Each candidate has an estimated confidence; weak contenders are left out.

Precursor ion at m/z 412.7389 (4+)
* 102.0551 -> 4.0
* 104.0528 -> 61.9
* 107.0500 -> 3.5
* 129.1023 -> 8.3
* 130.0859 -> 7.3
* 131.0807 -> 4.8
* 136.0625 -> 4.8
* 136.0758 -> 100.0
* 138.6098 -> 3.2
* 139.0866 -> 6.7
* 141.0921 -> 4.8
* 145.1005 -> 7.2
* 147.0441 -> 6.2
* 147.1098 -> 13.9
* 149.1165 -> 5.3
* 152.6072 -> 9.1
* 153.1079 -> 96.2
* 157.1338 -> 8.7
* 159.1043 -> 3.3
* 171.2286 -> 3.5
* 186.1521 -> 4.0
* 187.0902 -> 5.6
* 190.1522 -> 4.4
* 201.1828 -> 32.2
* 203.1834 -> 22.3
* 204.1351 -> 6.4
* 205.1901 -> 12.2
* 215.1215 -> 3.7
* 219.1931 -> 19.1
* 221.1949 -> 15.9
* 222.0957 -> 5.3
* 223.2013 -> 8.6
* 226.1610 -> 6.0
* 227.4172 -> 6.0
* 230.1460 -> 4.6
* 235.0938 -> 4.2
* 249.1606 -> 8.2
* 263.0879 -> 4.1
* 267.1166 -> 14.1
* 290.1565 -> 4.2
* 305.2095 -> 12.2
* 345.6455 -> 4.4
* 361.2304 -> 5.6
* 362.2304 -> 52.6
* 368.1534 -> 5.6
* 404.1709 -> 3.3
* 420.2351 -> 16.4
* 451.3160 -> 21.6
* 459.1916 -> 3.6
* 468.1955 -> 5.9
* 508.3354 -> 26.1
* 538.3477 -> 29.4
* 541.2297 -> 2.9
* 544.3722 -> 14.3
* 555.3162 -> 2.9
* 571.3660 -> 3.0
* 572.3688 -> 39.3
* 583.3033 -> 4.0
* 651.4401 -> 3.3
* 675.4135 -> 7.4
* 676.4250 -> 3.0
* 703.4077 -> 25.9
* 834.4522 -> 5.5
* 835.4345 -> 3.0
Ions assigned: 451.3160 = y1 +K(itraq8), 226.1610 = y1 2+, 538.3477 = y2 +S, 651.4401 = y3 +I, 362.2304 = b1 +(itraq8)-G, 572.3688 = b3 +PL, 703.4077 = b4 +M, 834.4522 = b5 +M, 544.3722 = a3, 675.4135 = a4, 235.0938 = int(MM-CO), 263.0879 = int(MM), 104.0528 = immonium M, 136.0758 = immonium Y, 305.2095 = intact tag
Top hit: (itraq8)-GPLMMYISK(itraq8) [very strong]
Precursor error: -5.1 ppm
Bonds covered: 7 of 8
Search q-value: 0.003
Species: Capra hircus
Order not fixed by the main ion series: P2-L3

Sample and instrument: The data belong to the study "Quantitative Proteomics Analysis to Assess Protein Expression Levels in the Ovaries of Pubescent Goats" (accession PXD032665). Sample species: Capra hircus. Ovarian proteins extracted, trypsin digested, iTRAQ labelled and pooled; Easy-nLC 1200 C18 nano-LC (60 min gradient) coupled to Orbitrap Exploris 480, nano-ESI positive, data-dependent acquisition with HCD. Cleavage enzyme: trypsin.